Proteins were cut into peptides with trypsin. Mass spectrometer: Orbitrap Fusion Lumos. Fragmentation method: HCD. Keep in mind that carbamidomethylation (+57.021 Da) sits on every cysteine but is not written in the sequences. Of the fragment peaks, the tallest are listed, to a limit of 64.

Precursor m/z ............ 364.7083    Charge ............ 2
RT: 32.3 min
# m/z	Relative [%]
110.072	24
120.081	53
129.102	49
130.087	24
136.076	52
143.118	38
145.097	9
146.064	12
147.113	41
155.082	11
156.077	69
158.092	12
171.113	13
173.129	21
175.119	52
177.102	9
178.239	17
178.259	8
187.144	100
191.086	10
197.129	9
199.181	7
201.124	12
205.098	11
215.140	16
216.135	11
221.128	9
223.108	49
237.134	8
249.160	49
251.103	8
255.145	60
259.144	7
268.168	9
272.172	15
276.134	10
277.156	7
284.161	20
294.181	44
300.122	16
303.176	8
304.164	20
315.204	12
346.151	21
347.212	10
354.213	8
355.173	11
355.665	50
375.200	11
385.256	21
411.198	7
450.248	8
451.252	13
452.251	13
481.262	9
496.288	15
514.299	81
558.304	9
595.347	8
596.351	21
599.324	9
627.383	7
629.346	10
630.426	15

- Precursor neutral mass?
  M = (m/z − 1.00728) × 2 = 727.402 Da.

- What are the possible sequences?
  VAGFVVH
Certainty: 95%

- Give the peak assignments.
  - y1 +H, 156.077
- y2 +V, 255.145
- y3 +V, 354.213
- y5 +GF, 558.304
- y6 +A, 629.346
- b2 +VA, 171.113
- b4 +GF, 375.200
- y2-H2O, 237.134
- a2, 143.118
- internal-AGF, 276.134
- internal-GFV, 304.164
- Imm-H, 110.072
- Imm-F, 120.081

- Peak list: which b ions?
  b2 and b4.

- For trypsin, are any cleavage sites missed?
  Count: 0.